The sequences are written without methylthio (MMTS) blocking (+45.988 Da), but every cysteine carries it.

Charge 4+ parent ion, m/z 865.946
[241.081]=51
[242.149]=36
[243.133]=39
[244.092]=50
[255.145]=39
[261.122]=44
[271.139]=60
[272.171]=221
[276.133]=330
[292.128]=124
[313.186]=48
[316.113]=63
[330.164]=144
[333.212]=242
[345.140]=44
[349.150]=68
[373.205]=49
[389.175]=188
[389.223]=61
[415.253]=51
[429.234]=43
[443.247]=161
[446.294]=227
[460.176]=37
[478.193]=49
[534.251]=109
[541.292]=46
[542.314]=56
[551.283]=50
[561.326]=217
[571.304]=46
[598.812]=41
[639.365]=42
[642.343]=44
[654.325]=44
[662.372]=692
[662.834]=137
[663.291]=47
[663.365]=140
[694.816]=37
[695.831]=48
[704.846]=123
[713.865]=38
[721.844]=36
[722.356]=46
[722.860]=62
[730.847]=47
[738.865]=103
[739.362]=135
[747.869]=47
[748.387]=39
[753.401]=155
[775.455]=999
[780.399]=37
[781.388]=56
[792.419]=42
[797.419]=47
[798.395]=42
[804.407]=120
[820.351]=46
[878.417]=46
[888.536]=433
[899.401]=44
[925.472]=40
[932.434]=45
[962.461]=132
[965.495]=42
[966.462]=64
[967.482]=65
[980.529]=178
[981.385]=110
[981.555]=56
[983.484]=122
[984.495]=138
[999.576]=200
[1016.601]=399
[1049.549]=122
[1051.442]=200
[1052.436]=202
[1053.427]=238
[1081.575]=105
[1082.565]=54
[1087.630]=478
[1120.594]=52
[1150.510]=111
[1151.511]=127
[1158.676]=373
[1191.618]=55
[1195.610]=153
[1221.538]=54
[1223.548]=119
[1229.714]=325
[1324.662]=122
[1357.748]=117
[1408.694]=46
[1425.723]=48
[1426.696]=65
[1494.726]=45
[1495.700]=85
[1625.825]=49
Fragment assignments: 242.149 -> internal QI, 243.133 -> internal LE, 244.092 -> internal NE, 271.139 -> internal QAA, 276.133 -> b2, 292.128 -> internal YQ, 313.186 -> internal AQI, 316.113 -> internal EEG, 330.164 -> internal SLE, 333.212 -> y3, 345.140 -> internal TNE, 349.150 -> internal GYQ, 389.223 -> b3, 429.234 -> internal TDIV, 443.247 -> internal IITD, 446.294 -> y4, 478.193 -> internal EGYQ, 541.292 -> b9(2+), 561.326 -> y5, 639.365 -> b5, 654.325 -> b11-17(2+), 662.372 -> y6, 662.834 -> b11(2+), 704.846 -> b12-17(2+), 747.869 -> b13-18(2+), 753.401 -> b6, 775.455 -> y7, 804.407 -> b14-18(2+), 888.536 -> y8, 962.461 -> b17-17(2+), 980.529 -> b8, 999.576 -> y9-17, 1016.601 -> y9, 1081.575 -> b9, 1087.630 -> y10, 1158.676 -> y11, 1195.610 -> b10, 1229.714 -> y12, 1324.662 -> b11, 1357.748 -> y13, 1408.694 -> b12-17, 1425.723 -> b12, 1494.726 -> b13-18, 1495.700 -> b13-17, 1625.825 -> b14
Plausible peptides:
1. FQIIHNINTNETSLEEGYQAAAQIITDIVSK	99%
Chemical formula: C152H242N40O52 | Matched intensity: 64% | Bond coverage: 21 of 30 | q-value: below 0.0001 | Protein: Anthranilate synthase component 1 (TRP2, P00899) | Position in protein: 172-202 | Organism: Saccharomyces cerevisiae | Observed mass: 3459.755 Da

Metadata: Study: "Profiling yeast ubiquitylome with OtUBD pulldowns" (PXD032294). Sample from Saccharomyces cerevisiae. Recorded for this sample: material: whole cell lysate, affinity pulldown eluate; medium: YPD; time: mid-exponential phase. Proteolysis was carried out with trypsin. Mass spectrometer: Q Exactive.